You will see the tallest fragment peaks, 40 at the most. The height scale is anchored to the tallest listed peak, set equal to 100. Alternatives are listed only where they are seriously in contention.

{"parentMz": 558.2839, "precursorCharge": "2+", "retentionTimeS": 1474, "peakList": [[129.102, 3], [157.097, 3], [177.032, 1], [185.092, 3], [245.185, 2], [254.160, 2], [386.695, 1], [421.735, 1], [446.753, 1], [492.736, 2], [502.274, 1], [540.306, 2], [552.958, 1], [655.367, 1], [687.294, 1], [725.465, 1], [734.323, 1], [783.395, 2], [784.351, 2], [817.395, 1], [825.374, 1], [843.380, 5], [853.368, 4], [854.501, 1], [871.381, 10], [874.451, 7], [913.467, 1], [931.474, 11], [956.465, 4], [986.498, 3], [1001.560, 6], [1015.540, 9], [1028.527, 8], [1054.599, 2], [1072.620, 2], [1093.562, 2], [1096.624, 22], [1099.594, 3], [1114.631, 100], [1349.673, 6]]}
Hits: {"SPGPNGHSHLL": "99%"}
Mods: none | Molecular formula: C48H74N16O15 | Calculated mass: 1114.5520 Da | Explained intensity: 23% | Bonds covered: 6 of 10 | Source protein: Ribonucleoprotein PTB-binding 1 (RAVER1, Q8IY67) | Neutral mass: 1114.553 Da | Residues the ladder does not order: P4-S8
Ion assignments: y9 931.474, b9 871.381, y10 1028.527, y8 874.451, a9 843.380, b9-H2O 853.368, b2 185.092, a2 157.097, b10 2+ 492.736, y2 245.185, y9-H2O 913.467, b8 734.323

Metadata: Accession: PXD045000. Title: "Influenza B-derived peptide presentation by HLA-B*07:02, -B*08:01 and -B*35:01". The sample derives from Homo sapiens. Experimental condition: strain: C1R.B*07:02; material: B-lymphoblastoid cells; genotype: transfected with HLA-B*07:02; treatment: uninfected; extract: HLA class I peptides immunopurified with W6/32 antibody; fraction: pool 3. There was no protease digestion in this experiment. Mass spectrometer used: Q Exactive.